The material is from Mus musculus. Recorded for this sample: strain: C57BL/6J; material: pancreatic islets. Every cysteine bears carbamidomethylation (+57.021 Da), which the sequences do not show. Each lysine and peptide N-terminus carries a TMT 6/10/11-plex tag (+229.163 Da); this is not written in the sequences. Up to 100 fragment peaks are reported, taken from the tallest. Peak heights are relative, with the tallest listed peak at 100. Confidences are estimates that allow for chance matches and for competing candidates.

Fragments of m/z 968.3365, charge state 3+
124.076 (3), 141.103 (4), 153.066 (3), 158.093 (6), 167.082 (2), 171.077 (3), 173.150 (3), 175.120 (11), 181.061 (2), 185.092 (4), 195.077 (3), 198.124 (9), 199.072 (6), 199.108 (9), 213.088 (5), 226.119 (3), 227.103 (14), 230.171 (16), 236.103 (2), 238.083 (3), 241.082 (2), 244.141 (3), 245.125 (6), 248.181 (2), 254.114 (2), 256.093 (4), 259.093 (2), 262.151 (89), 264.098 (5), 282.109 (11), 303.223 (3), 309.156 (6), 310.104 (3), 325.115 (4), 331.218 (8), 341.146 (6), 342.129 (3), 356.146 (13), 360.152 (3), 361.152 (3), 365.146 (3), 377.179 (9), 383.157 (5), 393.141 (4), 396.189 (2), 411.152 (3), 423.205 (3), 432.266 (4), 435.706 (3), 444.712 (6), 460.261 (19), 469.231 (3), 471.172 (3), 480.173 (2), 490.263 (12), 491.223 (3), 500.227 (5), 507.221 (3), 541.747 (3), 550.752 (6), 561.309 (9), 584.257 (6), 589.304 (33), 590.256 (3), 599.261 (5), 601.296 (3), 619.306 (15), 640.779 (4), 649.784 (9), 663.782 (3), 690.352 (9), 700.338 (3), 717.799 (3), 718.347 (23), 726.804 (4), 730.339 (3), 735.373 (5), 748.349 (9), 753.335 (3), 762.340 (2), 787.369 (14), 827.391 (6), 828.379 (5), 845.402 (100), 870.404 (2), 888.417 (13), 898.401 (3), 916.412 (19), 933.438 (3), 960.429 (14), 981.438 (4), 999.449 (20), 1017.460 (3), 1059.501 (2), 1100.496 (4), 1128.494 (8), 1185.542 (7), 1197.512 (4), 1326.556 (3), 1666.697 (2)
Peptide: TEEES[+79.9663]ET[+79.9663]ES[+79.9663]EGS[+79.9663]VDPEELDSR [0.99]
PTMs: phosphorylation on S5, phosphorylation on T7, phosphorylation on S9 and phosphorylation on S12 | Chemical formula: C100[13C]4H168N25[15N]O62P4 | Precursor mass error: +1.0 ppm | Matched intensity: 68% | Order taken from the database: S5-S12
Ion assignments: 175.120 y1, 262.151 y2, 377.179 y3, 490.263 y4, 619.306 y5, 748.349 y6, 845.402 y7, 423.205 y7^2, 960.429 y8, 1059.501 y9, 331.218 b1, 460.261 b2, 589.304 b3, 718.347 b4, 158.093 y1-17, 244.141 y2-18, 245.125 y2-17, 360.152 y3-17, 601.296 y5-18, 730.339 y6-18, 827.391 y7-18, 828.379 y7-17, 1185.542 y11-98, 700.338 b4-18, 787.369 b5-98, 916.412 b6-98, 303.223 a1, 432.266 a2, 561.309 a3, 690.352 a4, 185.092 int DP-28, 199.108 int PE-28, 213.088 int DP, 227.103 int PE, 241.082 int EE-18, 259.093 int EE, 342.129 int DPE, 356.146 int PEE, 469.231 int PEEL, 471.172 int DPEE, 584.257 int PEELD, 230.171 whole tag